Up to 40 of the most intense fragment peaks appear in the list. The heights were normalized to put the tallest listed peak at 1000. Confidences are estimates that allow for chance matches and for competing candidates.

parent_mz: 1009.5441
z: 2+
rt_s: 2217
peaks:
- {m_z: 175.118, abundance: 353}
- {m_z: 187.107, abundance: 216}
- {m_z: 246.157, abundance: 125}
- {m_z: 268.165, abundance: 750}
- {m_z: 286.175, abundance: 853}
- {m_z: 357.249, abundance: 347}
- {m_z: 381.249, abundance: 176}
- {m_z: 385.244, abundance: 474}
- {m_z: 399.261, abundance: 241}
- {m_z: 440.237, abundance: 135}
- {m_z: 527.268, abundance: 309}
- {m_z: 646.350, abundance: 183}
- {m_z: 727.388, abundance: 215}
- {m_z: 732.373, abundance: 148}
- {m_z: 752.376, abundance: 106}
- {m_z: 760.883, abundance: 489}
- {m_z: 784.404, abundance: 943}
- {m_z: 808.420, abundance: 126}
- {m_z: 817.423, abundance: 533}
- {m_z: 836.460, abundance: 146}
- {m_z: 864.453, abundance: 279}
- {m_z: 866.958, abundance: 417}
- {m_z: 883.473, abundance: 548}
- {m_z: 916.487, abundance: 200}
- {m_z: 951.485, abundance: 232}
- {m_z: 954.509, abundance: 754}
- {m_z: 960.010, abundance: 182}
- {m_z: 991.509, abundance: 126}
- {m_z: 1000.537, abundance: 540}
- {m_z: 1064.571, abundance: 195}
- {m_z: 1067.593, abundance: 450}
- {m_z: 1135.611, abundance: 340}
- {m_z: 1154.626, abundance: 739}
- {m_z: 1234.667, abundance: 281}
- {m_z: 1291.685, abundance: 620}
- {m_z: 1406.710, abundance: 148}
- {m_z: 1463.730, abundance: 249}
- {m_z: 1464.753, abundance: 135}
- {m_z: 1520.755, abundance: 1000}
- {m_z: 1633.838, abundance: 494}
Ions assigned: 1520.76 y(16); 784.40 y(8); 286.18 b(3); 954.51 y(10); 268.17 b(3)-H2O; 1154.63 y(12); 1291.69 b(14); 883.47 y(9); 1000.54 precursor-H2O 2+; 817.42 y(17) 2+; 1633.84 y(17); 760.88 y(16) 2+; 385.24 b(4); 1067.59 y(11); 866.96 y(18) 2+; 175.12 y(1); 357.25 a(4); 1135.61 b(12); 527.27 y(5); 1234.67 b(13); 864.45 b(9); 1463.73 y(15); 399.26 SVVL internal; 951.49 b(10); 187.11 b(2); 916.49 y(19) 2+; 1064.57 b(11); 646.35 b(14) 2+; 960.01 y(20) 2+; 732.37 y(15) 2+; 1406.71 y(14); 836.46 a(9); 440.24 y(4); 808.42 y(17)-H2O 2+; 246.16 y(2)
Suggested sequence: VSVVLGGDHSLAVGSISGHAR (almost certain, 99%)
Modified residues: none; Precursor mass error: +1.6 ppm; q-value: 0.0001; Protein's organism: Mus musculus; Measured neutral mass: 2017.074 Da; Order not shown by the fragments: D8-H9, S15-I16, G18-H19

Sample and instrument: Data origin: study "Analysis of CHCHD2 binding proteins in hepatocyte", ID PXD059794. Species of origin: Mus musculus. The study seeks proteins that bind CHCHD2 in liver cells. Human CHCHD2 was overexpressed in primary mouse hepatocytes by adenovirus, and lysates were immunoprecipitated with an anti-CHCHD2 antibody or with rabbit IgG as a control. Bound proteins were identified by proteomics. Sample conditions: material: primary hepatocytes; genotype: overexpression of human CHCHD2 (adenovirus); extract: co-immunoprecipitation eluate. Proteins were subjected to digestion with trypsin. Which instrument? Q Exactive HF.